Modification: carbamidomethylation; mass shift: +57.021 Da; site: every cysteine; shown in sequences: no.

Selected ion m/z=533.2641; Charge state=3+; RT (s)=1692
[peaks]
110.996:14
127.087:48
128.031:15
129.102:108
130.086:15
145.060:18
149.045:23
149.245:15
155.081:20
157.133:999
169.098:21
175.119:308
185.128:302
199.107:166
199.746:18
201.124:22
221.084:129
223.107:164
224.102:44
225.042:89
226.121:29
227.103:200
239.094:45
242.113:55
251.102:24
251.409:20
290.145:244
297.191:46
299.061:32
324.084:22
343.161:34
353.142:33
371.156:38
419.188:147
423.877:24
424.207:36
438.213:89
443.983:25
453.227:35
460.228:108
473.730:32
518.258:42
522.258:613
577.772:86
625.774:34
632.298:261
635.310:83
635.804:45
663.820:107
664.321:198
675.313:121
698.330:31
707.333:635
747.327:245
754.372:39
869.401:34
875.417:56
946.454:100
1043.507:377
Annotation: 175.119 [y1], 290.145 [y2], 419.188 [y3], 518.258 [y4], 632.298 [y5], 747.327 [y6], 875.417 [y7], 438.213 [y7(2+)], 946.454 [y8], 473.730 [y8(2+)], 1043.507 [y9], 522.258 [y9(2+)], 635.310 [y11(2+)], 663.820 [y12(2+)], 707.333 [y13(2+)], 185.128 [b2], 577.772 [y10-18(2+)], 698.330 [y13-18(2+)], 157.133 [a2], 127.087 [int. GP-28], 145.060 [int. SG], 155.081 [int. GP], 169.098 [int. PA], 199.107 [int. PE-28], 201.124 [int. LS], 224.102 [int. SGP-18], 227.103 [int. PE], 242.113 [int. SGP], 297.191 [int. PAK], 343.161 [int. NVE], 371.156 [int. SGPE]
Candidate peptides:
1. ALSGPEPAKDNVEDR (99%)
Modified residues: none; Molecular formula: C66H108N20O26; Theoretical neutral mass: 1596.7744 Da; Explained intensity: 79%; Bonds covered: 12 of 14; Species: Homo sapiens

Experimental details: Organism: Homo sapiens. Protein cleavage by trypsin. The experiment used HCD for fragmentation.